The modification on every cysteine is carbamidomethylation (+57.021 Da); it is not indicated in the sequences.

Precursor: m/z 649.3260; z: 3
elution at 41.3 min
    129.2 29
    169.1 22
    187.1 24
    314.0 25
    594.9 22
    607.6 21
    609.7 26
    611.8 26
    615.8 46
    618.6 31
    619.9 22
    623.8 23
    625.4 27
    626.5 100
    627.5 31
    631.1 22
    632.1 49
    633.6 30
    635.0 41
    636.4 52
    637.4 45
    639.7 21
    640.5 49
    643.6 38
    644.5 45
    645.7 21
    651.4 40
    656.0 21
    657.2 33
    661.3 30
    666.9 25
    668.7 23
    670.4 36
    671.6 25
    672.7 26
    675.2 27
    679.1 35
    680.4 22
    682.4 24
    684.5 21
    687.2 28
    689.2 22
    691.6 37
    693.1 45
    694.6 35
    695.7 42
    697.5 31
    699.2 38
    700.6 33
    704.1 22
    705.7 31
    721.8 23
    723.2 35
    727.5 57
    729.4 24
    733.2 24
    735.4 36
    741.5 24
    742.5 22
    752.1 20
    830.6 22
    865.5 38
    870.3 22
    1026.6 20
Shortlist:
  ERDEAYTPASVTPPSAVR: 60%
Measured neutral mass: 1944.956 Da
Marked peaks:
314.0 y6(2+)
626.5 y6
627.5 y6 M+1
643.6 parent-18(3+)
727.5 y7
865.5 b7

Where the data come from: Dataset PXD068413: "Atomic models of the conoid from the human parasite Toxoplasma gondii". The analysed material came from Toxoplasma gondii. For digestion, trypsin was used. Instrument = Orbitrap Eclipse. Fragment m/z values are accurate only to about 0.5.